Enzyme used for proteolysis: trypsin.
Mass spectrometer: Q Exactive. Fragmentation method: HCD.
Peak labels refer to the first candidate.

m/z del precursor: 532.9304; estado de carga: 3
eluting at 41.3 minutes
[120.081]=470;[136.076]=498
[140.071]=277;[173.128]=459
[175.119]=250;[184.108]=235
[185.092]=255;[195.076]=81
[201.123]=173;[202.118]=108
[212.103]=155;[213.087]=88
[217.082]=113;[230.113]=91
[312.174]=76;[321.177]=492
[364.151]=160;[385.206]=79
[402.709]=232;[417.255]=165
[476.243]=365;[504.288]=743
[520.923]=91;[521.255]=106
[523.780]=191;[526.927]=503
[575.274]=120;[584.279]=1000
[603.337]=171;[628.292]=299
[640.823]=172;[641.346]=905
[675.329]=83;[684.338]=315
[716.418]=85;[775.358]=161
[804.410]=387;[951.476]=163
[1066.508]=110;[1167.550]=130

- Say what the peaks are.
  175.119 is y1 +R, 417.255 is y2 +K(gg), 504.288 is y3 +S, 641.346 is y4 +H, 321.177 is y4 2+, 804.410 is y5 +Y, 402.709 is y5 2+, 951.476 is y6 +F, 476.243 is y6 2+, 1066.508 is y7 +D, 1167.550 is y8 +T, 584.279 is y8 2+, 640.823 is y9 2+ +L, 684.338 is y10 2+ +S, 230.113 is b2 +QT, 312.174 is y4-H2O 2+, 575.274 is y8-H2O 2+, 675.329 is y10-H2O 2+, 212.103 is b2-H2O, 213.087 is b2-NH3, 628.292 is b6-H2O, 775.358 is b7-H2O, 202.118 is a2, 526.927 is precursor-H2O 3+, 173.128 is int. SL-CO, 201.123 is int. SL, 217.082 is int. TD, 364.151 is int. TDF, 120.081 is immonium F, 136.076 is immonium Y

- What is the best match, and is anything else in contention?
  QTSLTDFYHSK(gg)R, probability 0.99

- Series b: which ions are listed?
  b2.

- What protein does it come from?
  Cyclin-dependent kinase inhibitor 1 (Cdkn1a, P39689), residues 139 to 150.

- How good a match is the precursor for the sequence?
  The calculated m/z comes out at 532.9303, for an error of +0.1 ppm.

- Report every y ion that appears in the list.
  y1, y2, y3, y4, y5, y6, y7, y8, y9 and y10.